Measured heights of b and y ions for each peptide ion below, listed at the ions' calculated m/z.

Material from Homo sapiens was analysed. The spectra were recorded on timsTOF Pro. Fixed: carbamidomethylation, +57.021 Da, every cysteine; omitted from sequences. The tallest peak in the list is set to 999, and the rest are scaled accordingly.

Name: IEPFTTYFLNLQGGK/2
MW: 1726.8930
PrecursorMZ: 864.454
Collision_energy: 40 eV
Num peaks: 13
340.1867 732 b3
389.2143 897 y4
487.2551 708 b4
502.2984 653 y5
616.3413 275 y6
689.3505 197 b6
729.4254 999 y7
876.4938 456 y8
999.4822 582 b8
1039.5571 551 y9
1140.6047 362 y10
1241.6525 677 y11
1485.7737 409 y13

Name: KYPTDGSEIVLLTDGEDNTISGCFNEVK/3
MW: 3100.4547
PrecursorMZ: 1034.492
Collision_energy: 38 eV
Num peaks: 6
375.2238 834 y3
602.3164 999 b11²⁺
853.3873 51 y7
917.4413 508 b17²⁺
940.4193 759 y8
1383.6208 263 y12

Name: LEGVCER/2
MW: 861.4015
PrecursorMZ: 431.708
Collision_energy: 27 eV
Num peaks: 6
300.1554 389 b3
464.1922 381 y3
563.2606 369 y4
620.2820 999 y5
688.2971 357 b6
749.3246 634 y6

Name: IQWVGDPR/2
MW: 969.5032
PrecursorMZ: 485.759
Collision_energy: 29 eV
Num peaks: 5
272.1717 442 y2
428.2292 485 b3
543.2885 432 y5
729.3679 999 y6
857.4265 322 y7

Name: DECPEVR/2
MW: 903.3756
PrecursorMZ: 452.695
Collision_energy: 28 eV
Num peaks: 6
274.1874 107 y2
403.2299 104 y3
405.1075 240 b3
500.2827 999 y4
660.3134 170 y5
789.3560 115 y6

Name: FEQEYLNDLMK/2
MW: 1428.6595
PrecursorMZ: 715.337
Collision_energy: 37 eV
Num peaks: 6
506.2643 801 y4
620.3073 999 y5
733.3913 307 y6
896.4546 673 y7
1025.4972 801 y8
1282.5984 574 y10

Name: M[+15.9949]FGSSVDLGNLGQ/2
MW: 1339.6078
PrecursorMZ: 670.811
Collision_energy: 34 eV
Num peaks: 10
352.1326 530 b3
439.1646 676 b4
488.2463 630 y5
526.1966 938 b5
625.2650 999 b6
716.3574 569 y7
740.2920 315 b7
853.3760 184 b8
1024.4404 607 b10
1194.5459 246 b12

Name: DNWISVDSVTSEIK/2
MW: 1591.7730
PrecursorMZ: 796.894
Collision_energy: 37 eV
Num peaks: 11
230.0771 607 b2
416.1565 999 b3
476.2715 551 y4
529.2405 887 b4
577.3192 440 y5
676.3876 639 y6
763.4196 232 y7
878.4465 256 y8
977.5150 256 y9
1064.5470 583 y10
1177.6311 799 y11

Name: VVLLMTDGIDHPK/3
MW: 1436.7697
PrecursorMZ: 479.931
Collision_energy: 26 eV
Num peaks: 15
312.2282 116 b3
333.6821 800 y6²⁺
381.2245 999 y3
425.3122 519 b4
496.2514 673 y4
563.7817 696 y10²⁺
609.3355 662 y5
620.3237 601 y11²⁺
666.3569 651 y6
669.8579 375 y12²⁺
781.3839 480 y7
882.4316 563 y8
1013.4720 441 y9
1126.5562 508 y10
1239.6401 171 y11

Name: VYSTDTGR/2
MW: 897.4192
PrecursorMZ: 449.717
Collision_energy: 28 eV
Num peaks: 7
263.1390 452 b2
333.1881 662 y3
350.1711 462 b3
448.2150 542 y4
549.2627 201 y5
636.2947 999 y6
799.3581 969 y7

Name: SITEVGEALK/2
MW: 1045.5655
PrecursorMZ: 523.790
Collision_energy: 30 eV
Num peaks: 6
331.2340 999 y3
517.2980 375 y5
616.3665 943 y6
716.3461 393 b7
745.4091 381 y7
846.4567 887 y8

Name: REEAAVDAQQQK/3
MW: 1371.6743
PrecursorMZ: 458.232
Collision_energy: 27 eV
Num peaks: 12
415.1936 280 b3
444.2327 302 y8²⁺
486.2307 224 b4
531.2885 246 y4
544.2726 199 y10²⁺
557.2678 999 b5
602.3256 398 y5
656.3362 96 b6
717.3526 451 y6
771.3632 355 b7
816.4210 152 y7
887.4581 271 y8

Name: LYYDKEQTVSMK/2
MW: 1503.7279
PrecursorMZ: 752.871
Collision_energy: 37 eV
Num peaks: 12
277.1547 271 b2
365.1853 999 y3
555.2449 457 b4
565.3014 301 y5
693.3600 482 y6
812.3825 482 b6
822.4026 151 y7
940.4411 321 b7
950.4976 402 y8
1041.4888 166 b8
1065.5245 266 y9
1228.5878 321 y10

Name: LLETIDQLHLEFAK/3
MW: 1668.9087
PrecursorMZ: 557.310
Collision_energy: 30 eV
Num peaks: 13
493.2769 340 y8²⁺
494.2609 451 y4
550.7904 847 y9²⁺
607.3324 304 y10²⁺
607.3450 46 y5
657.8563 416 y11²⁺
722.3776 375 y12²⁺
744.4039 472 y6
778.9196 999 y13²⁺
857.4880 421 y7
985.5466 446 y8
1100.5735 436 y9
1213.6576 477 y10